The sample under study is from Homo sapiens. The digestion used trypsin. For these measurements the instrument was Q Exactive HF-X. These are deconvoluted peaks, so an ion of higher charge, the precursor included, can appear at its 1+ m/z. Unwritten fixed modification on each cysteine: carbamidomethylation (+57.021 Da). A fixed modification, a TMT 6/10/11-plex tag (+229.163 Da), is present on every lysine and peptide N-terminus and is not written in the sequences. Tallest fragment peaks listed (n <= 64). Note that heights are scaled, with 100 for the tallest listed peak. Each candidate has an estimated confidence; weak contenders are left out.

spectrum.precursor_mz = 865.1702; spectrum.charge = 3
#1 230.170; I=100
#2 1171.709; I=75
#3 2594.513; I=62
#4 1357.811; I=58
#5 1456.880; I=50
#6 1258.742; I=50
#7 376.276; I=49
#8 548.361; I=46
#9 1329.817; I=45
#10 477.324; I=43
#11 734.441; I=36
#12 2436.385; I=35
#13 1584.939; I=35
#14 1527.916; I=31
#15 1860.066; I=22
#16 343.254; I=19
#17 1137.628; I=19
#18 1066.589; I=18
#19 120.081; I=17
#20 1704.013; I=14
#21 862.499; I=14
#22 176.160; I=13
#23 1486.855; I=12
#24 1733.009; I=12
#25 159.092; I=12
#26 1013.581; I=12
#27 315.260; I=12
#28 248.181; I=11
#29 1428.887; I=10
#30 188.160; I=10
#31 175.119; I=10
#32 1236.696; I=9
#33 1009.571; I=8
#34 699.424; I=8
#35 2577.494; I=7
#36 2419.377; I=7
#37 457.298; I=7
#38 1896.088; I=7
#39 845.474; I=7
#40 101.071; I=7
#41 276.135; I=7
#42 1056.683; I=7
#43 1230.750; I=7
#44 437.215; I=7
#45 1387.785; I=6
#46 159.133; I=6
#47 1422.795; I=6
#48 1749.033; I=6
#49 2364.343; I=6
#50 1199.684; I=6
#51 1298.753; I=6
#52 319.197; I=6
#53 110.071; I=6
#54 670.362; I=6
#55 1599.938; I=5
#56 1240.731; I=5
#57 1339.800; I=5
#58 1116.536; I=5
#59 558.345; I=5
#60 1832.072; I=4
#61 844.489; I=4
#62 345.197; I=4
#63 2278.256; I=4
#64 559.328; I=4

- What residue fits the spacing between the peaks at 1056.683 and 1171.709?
  The distance between the peaks is 115.026, which fits the residue mass of aspartate (D), 115.027.

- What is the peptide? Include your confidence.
  LNEIKDSVVAGFQWATK 0.99

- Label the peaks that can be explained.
    101.071 Imm-Q
  120.081 Imm-F
  159.092 Imm-W
  230.170 cleaved tag
  276.135 internal FQ
  315.260 a1
  343.254 b1
  376.276 y1
  457.298 b2
  477.324 y2
  548.361 y3
  558.345 a3
  699.424 b4
  734.441 y4
  844.489 y5-H2O
  845.474 y5-NH3
  862.499 y5
  1009.571 y6
  1056.683 b5
  1066.589 y7
  1137.628 y8
  1171.709 b6
  1230.750 a7
  1236.696 y9
  1240.731 b7-H2O
  1258.742 b7
  1329.817 a8
  1339.800 b8-H2O
  1357.811 b8
  1422.795 y11
  1428.887 a9
  1456.880 b9
  1527.916 b10
  1584.939 b11
  1832.072 a13
  1860.066 b13

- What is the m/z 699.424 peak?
  m/z 699.424, ion b4, the first 4 residues (LNEI), charge 1+.